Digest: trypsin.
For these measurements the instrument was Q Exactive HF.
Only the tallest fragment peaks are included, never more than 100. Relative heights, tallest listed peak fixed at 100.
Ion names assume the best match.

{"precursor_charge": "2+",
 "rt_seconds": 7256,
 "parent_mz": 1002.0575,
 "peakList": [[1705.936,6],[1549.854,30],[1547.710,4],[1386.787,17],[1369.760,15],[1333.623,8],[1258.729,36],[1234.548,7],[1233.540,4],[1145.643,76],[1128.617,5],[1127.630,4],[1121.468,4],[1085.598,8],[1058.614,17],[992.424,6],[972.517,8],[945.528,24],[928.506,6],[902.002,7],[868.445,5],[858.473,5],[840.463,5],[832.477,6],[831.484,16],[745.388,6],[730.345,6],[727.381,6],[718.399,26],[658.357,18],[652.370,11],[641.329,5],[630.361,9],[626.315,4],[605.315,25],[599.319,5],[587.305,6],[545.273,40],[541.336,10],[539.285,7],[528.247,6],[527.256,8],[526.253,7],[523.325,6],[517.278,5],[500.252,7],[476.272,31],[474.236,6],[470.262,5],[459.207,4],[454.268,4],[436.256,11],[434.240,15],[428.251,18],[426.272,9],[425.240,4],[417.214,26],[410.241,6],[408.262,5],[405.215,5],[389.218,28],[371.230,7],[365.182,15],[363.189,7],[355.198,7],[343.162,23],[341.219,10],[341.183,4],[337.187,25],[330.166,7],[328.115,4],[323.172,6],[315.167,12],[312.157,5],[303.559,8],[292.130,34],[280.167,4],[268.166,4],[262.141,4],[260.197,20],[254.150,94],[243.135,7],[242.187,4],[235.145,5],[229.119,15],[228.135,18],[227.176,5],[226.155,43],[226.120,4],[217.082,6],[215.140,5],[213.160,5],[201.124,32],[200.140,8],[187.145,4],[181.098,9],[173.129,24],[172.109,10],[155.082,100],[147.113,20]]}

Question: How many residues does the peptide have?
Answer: Its length is 18 residues.

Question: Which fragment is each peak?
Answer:
PGV internal 254.150
y10 1145.643
PGVYQ internal 545.273
y11 1258.729
b2 201.124
y4 476.272
y13 1549.854
PGVY internal 417.214
y6 718.399
y5 605.315
b4-H2O 337.187
y8 945.528
a2 173.129
y2 260.197
y1 147.113
PGVYQI internal 658.357
ISLN internal 428.251
y9 1058.614
y12 1386.787
y7 831.484
y12-NH3 1369.760
SLN internal 315.167
b5-H2O 436.256
LNL internal 341.219
a5 426.272
LES internal 330.166
y16++ 902.002
y3-H2O 371.230
b4 355.198
b7 745.388
y8-NH3 928.506
y15 1705.936
y5-H2O 587.305
b7-H2O 727.381
YQI internal 405.215
b6-H2O 599.319
y10-NH3 1128.617
LES-H2O internal 312.157
NLLE internal 470.262
b8-H2O 840.463
b8 858.473
LESE internal 459.207
LPG internal 268.166
y10-H2O 1127.630
b5 454.268
b3-H2O 280.167
y2-H2O 242.187

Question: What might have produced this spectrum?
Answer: SLPGVYQISLNLLESELK
Estimated confidence: very strong
Lower-ranked matches: none found
Apparently also in the isolation window: DLNIDVVLEC(cam)TGFYTDK/2 at m/z 1001.48, with b2 229.119, y2 262.141, b3 343.162, y3 363.189, y4 526.253, y6 730.345, y10 1233.540